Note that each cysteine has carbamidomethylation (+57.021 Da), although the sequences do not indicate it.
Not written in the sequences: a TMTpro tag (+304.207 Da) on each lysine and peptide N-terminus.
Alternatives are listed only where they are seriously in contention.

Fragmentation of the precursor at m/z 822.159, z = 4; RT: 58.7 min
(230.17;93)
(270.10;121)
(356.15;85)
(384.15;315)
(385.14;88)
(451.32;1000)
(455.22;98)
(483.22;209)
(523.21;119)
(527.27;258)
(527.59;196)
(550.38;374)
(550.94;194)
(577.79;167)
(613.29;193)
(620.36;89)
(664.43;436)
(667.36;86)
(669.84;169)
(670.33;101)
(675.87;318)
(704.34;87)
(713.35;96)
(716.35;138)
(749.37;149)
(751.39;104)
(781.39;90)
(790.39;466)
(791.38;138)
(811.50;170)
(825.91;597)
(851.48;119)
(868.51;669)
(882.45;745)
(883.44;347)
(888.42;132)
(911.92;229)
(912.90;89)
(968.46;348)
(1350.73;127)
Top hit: LMYEHNLQRTACNMTYGSFGGVK (fairly high)
Mods: only the fixed ones
Cleavages seen: 6 of 22
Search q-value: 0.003
Precursor neutral mass: 3284.607 Da
Matched peaks: 451.32 = y1, 550.38 = y2, 664.43 = y4, 667.36 = b8++, 675.87 = y10++, 811.50 = y5, 968.46 = y15-NH3++, 1350.73 = y10

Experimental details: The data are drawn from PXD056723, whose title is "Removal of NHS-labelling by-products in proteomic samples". The study's record names Homo sapiens and Bos taurus. Protease for the digest: trypsin. Instrument: Orbitrap Ascend; fragmentation: HCD.